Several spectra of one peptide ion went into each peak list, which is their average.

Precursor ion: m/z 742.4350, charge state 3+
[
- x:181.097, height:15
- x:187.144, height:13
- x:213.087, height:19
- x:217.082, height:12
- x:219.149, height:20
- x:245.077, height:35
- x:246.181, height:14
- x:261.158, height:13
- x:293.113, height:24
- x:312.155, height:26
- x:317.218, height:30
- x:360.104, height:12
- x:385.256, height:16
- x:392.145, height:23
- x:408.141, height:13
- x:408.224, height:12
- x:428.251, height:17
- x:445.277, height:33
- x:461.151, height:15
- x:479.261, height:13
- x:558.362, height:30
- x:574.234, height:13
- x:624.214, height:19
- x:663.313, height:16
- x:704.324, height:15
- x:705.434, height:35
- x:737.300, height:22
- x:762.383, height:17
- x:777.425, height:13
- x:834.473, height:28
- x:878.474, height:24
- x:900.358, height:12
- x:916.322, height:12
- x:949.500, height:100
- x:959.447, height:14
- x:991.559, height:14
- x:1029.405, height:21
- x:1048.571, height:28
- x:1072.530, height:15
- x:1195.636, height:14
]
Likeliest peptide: TPLLSAVGALPTLLTAQVAFNK
Estimated probability: 0.90
Alternative assignments: none
Mods: none
Monoisotopic mass: 2224.2831 Da
Share of listed intensity explained: 12%
Cleavages seen: 6 of 21
Species: Escherichia coli
Order not fixed by the main ion series: T1-L13, A16-V18, N21-K22
What each peak is: {"y2": 261.158, "y3": 408.224, "y4": 479.261, "y7": 777.425, "y8": 878.474, "y9": 991.559, "b2-H2O": 181.097}

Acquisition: Sample from Escherichia coli. The peptide ions were fragmented by HCD.